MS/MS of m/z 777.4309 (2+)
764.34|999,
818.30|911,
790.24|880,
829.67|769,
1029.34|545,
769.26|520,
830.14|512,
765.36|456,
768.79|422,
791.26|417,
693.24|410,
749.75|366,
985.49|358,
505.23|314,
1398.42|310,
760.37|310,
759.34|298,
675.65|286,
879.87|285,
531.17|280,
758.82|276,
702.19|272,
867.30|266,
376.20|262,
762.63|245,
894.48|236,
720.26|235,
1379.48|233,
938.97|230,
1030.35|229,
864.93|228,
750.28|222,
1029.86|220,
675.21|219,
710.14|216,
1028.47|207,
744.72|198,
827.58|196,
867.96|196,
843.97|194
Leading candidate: (tmt)-TVNMDYLSLLR
ID confidence: 0.90
Modifications: a TMT 6/10/11-plex tag on the N-terminus | Elemental formula: C66[13C]4H117N16[15N]O20S | Theoretical neutral mass: 1552.8486 Da | Error: -0.9 ppm | Explained intensity: 24% | Bonds covered: 2 of 10 | Taxon: Homo sapiens | Measured neutral mass: 1552.847 Da | Order not shown by the fragments: T1-M4, Y6-R11
Peaks accounted for: 764.34 is y6+ | 790.24 is b5+ | 765.36 is y6+ isotope | 768.79 is parent-H2O++ | 791.26 is b5+ isotope | 675.65 is b4+

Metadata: Species listed for the study: Homo sapiens and Bos taurus. The study maps C-terminal cyclic imide post-translational modifications in proteins and tests whether the E3 ligase adaptor cereblon recognises them as degrons. Proteomes of tissues (red blood cells, bovine lens) and human cell lines were profiled by TMT-labelled quantitative proteomics to see how cereblon regulates these modifications globally. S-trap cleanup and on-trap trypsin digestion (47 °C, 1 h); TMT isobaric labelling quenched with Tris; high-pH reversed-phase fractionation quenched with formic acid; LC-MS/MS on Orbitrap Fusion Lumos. Sample conditions: strain: MM.1S; material: cells. Protease: trypsin. Instrument: Orbitrap Fusion Lumos, CID. MS2 resolution: low (0.5 m/z tolerance).